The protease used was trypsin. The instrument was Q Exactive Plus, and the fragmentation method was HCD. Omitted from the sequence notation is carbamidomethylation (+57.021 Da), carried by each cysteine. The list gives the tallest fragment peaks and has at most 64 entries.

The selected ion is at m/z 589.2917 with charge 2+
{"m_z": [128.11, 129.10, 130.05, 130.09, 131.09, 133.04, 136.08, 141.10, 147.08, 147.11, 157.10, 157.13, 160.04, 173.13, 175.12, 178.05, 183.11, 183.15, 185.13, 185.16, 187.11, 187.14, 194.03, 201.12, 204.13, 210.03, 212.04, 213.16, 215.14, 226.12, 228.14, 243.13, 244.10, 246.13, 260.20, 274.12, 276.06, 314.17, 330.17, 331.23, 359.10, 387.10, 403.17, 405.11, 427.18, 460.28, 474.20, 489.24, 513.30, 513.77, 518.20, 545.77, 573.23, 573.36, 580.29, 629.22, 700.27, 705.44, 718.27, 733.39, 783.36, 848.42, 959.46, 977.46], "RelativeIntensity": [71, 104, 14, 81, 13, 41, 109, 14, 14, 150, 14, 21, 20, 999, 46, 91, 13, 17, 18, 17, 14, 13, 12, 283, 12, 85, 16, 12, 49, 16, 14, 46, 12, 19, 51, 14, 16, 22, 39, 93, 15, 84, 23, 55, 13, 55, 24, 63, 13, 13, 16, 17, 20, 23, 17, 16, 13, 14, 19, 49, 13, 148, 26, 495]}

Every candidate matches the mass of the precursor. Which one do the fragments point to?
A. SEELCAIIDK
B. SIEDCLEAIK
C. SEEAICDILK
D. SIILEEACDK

Result: B, SIEDCLEAIK.

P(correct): 0.99
Fragment assignments: 147.11 = y1 | 260.20 = y2 | 331.23 = y3 | 460.28 = y4 | 573.36 = y5 | 733.39 = y6 | 848.42 = y7 | 977.46 = y8 | 489.24 = y8++ | 545.77 = y9++ | 201.12 = b2 | 330.17 = b3 | 129.10 = y1-H2O | 130.09 = y1-NH3 | 959.46 = y8-H2O | 183.11 = b2-H2O | 427.18 = b4-H2O | 173.13 = a2 | 580.29 = p-H2O++ | 157.13 = internal AI-CO | 185.13 = internal AI | 215.14 = internal IE-CO | 243.13 = internal IE | 246.13 = internal CL-CO | 274.12 = internal CL | 276.06 = internal DC | 314.17 = internal LEA | 387.10 = internal EDC-H2O | 403.17 = internal CLE | 405.11 = internal EDC | 474.20 = internal CLEA | 133.04 = immonium C(cam)